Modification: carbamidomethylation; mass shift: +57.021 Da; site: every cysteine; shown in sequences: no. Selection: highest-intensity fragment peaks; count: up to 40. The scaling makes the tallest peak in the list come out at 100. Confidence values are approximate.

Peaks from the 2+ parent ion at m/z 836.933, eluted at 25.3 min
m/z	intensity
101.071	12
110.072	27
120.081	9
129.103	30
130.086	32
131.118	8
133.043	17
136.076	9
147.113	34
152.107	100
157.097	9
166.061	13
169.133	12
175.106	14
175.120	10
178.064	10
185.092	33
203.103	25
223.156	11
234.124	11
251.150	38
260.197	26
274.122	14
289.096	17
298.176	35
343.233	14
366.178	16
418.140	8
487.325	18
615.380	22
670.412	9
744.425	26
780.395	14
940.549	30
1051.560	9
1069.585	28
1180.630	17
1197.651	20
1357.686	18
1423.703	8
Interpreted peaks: 147.11 = y1 +K, 260.20 = y2 +L, 487.33 = y4 +NI, 615.38 = y5 +Q, 744.43 = y6 +E, 940.55 = y7 +K(+68.03), 1069.59 = y8 +E, 1197.65 = y9 +Q, 1357.69 = y10 +C, 203.10 = b2 +TT, 129.10 = y1-H2O, 130.09 = y1-NH3, 1180.63 = y9-NH3, 185.09 = b2-H2O, 298.18 = b3-H2O, 175.11 = a2, 274.12 = int LC, 289.10 = int CQ, 418.14 = int CQE, 101.07 = immonium Q, 133.04 = immonium C(cam)
Likeliest peptide: TTLCQEK(+68.03)EQNILK
Reliability: 90%
Modified residues: crotonylation on K7; Molecular formula: C71H121N19O25S; Matched intensity: 59%; Species: Escherichia coli; Precursor neutral mass: 1671.851 Da; Order not shown by the fragments: N10-I11

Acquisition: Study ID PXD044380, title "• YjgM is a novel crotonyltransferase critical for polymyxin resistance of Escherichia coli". Sample origin: Escherichia coli. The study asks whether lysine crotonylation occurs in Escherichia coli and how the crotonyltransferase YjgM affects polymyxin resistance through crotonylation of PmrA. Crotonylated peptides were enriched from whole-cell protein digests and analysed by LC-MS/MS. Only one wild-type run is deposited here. The sample: material: whole-cell protein; genotype: wild type; extract: crotonyl-lysine peptide enrichment. Peptides were produced with trypsin as the protease. Data were collected with HCD fragmentation on Q Exactive.